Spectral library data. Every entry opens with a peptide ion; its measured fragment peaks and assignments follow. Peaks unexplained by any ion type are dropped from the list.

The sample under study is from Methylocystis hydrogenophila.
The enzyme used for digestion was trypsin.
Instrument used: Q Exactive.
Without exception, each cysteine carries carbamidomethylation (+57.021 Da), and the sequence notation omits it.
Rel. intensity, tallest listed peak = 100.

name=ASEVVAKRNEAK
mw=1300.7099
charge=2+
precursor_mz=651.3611
ProductMz  Intensity  assignment
129.102  21  y1-H2O
130.086  17  y1-NH3
218.151  41  y2
270.108  58  b3-H2O
288.118  78  b3
387.187  67  b4
458.271  20  y8++
507.810  27  y9++
572.327  27  y10++
615.844  20  y11++
617.337  21  y5
642.358  87  prec-H2O++
642.853  100  prec-NH3++
745.433  45  y6
816.463  86  y7
915.534  78  y8
Estimated probability: 99%

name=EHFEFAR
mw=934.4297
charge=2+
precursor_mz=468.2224
ProductMz  Intensity  assignment
84.045  5  imm. E-H2O
102.055  5  a1
110.072  33  imm. H
112.087  3  imm. R-NH3
120.081  10  imm. F
158.092  6  y1-NH3
175.119  23  y1
191.118  1  internal-FA-CO
219.113  1  internal-FA
229.130  5  y2-NH3
239.114  10  a2
246.156  8  y2
249.098  77  b2-H2O
257.140  3  internal-HF-CO
267.109  45  b2
277.119  5  internal-FE
285.134  3  internal-HF
376.197  4  y3-NH3
393.224  22  y3
394.697  1  y6-H2O++
396.166  9  b3-H2O
403.701  42  y6++
414.178  8  b3
424.187  3  internal-FEF
459.217  32  prec-H2O++
504.256  3  y4-H2O
522.267  34  y4
525.208  6  b4-H2O
651.330  1  y5-H2O
652.312  3  y5-NH3
669.335  100  y5
Estimated probability: 99%

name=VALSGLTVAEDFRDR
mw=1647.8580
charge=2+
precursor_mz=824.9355
ProductMz  Intensity  assignment
120.081  15  imm. F
143.118  12  a2
157.109  7  y1-H2O
171.113  34  b2
173.129  3  internal-LS-CO
175.119  100  y1
185.128  6  internal-AL
187.144  11  internal-LT-CO
201.123  11  internal-LS
215.139  7  internal-LT
240.134  3  internal-LSG-H2O
258.145  9  internal-LSG
272.135  28  y2-H2O
272.162  3  internal-ALS
284.196  13  b3
290.146  62  y2
329.184  4  internal-ALSG
353.219  7  b4-H2O
371.229  10  b4
410.240  7  b5-H2O
419.201  12  internal-DFR
428.250  16  b5
504.247  4  y8++
513.339  7  a6
523.323  3  b6-H2O
541.335  9  b6
554.771  8  y9++
575.304  24  y4-H2O
576.295  7  y4-NH3
593.316  72  y4
611.316  4  y10++
624.370  13  b7-H2O
639.827  14  y11++
642.384  7  b7
683.343  27  y12++
690.330  4  y5-H2O
691.323  8  y5-NH3
708.345  13  y5
723.439  9  b8-H2O
739.883  34  y13++
775.401  17  y14++
815.932  60  prec-H2O++
820.351  5  y6-NH3
837.382  4  y6
890.411  7  y7-H2O
891.395  26  y7-NH3
908.424  16  y7
989.487  9  y8-H2O
1007.487  8  y8
1056.567  15  b11
1090.516  9  y9-H2O
1091.512  23  y9-NH3
1108.536  14  y9
1261.630  14  y11-NH3
1278.647  3  y11
1347.653  4  y12-H2O
1348.668  14  y12-NH3
1359.731  20  b13
1365.672  6  y12
1461.720  4  y13-NH3
1474.756  56  b14
Estimated probability: 99%

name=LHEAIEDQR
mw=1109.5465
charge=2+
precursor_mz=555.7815
ProductMz  Intensity  assignment
84.045  17  imm. E-H2O
86.097  20  imm. L/I
88.040  5  imm. D
101.071  3  imm. Q
102.055  26  imm. E
110.072  39  imm. H
158.093  5  y1-NH3
173.092  9  internal-EA-CO
175.119  22  y1
201.087  7  internal-EA
217.082  4  internal-ED-CO
223.155  28  a2
226.119  6  b4++
227.066  2  internal-ED-H2O
239.114  5  internal-HE-CO
245.076  8  internal-ED
249.098  4  internal-HE-H2O
251.150  95  b2
267.108  15  internal-HE
286.150  4  y2-NH3
303.177  90  y2
338.146  3  internal-HEA
358.160  3  internal-IED
380.193  30  b3
418.205  5  y3
451.230  14  b4
499.239  62  y8++
546.773  11  prec-H2O++
547.249  13  y4
564.316  5  b5
660.331  14  y5
731.367  45  y6
808.382  9  b7
842.401  9  y7-H2O
843.392  4  y7-NH3
860.411  100  y7
Estimated probability: 99%